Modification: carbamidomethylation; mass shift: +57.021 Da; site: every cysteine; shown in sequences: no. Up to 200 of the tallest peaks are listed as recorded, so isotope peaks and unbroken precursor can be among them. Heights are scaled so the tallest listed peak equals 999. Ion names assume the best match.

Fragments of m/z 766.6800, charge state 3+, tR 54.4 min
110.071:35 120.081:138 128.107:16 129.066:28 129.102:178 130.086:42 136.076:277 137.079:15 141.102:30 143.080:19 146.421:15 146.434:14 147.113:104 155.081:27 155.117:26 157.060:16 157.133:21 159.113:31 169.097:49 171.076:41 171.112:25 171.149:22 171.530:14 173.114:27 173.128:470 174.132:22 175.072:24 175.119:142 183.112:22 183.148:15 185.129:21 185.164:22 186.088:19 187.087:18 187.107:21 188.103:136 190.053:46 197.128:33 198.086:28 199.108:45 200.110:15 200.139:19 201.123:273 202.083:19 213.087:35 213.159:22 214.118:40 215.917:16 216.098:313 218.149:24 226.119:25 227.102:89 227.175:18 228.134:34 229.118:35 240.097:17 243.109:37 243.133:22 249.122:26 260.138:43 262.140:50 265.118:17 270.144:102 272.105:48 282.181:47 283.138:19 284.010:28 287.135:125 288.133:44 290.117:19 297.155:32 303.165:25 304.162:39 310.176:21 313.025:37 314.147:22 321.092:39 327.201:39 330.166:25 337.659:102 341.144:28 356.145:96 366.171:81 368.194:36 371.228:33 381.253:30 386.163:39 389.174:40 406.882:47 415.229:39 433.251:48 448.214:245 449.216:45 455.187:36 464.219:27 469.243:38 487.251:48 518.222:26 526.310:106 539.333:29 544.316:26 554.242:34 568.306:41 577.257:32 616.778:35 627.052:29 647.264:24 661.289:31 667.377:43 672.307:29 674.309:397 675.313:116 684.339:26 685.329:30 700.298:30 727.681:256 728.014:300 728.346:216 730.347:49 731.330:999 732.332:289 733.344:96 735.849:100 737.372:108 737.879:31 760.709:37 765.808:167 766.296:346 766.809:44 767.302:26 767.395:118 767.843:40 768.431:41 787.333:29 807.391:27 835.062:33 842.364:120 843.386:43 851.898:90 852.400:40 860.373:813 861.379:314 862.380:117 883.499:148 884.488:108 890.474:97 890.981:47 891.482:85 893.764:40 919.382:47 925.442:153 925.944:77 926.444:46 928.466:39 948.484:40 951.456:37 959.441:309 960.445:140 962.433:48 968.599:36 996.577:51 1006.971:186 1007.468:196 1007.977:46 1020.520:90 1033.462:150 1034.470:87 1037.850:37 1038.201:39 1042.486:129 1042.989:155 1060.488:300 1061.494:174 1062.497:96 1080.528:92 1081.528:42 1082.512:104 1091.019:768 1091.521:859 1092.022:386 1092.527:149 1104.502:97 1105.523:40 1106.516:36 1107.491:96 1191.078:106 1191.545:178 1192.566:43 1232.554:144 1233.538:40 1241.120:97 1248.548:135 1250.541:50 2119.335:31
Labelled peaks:
175.12  y(1) +R
304.16  y(2) +E
448.21  y(4) +GS
577.26  y(5) +E
674.31  y(6) +P
337.66  y(6)^2
731.33  y(7) +G
366.17  y(7)^2
860.37  y(8) +E
959.44  y(9) +V
1060.49  y(10) +T
1248.55  y(12) +GM
216.10  b(2) +NT
1107.49  b(13)
287.14  y(2)-NH3
842.36  y(8)-H2O
1042.49  y(10)-H2O
198.09  b(2)-H2O
386.16  b(4)-H2O
647.26  b(7)-H2O
919.38  b(11)-H2O
188.10  a(2)
155.08  internal-GP
157.06  internal-SS-H2O
171.11  internal-GL
173.13  internal-TV-CO
175.07  internal-SS
183.11  internal-TV-H2O
199.11  internal-PE-CO
201.12  internal-TV
202.08  internal-SGG
227.10  internal-PE
228.13  internal-GGL
229.12  internal-VE
272.11  internal-GMT-H2O
290.12  internal-GMT
330.17  internal-TVE
341.14  internal-GPEG
174.13  internal-TV-CO+i
200.11  internal-PE-CO+i
449.22  y(4)+i
675.31  y(6)+i
732.33  y(7)+i
861.38  y(8)+i
862.38  y(8)+2i
960.45  y(9)+i
1061.49  y(10)+i
1062.50  y(10)+2i
Interpretation: NTSTSSSASGGLGMTVEGPEGSER
Posterior probability: 90%
Formula: C89H148N28O41S | Calculated monoisotopic mass: 2297.0077 Da | Explained intensity: 40% | Cleavages seen: 12 of 23 | Species: Homo sapiens | Measured neutral mass: 2297.018 Da

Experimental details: Species: Homo sapiens. The protease used was trypsin. Fragmentation | HCD.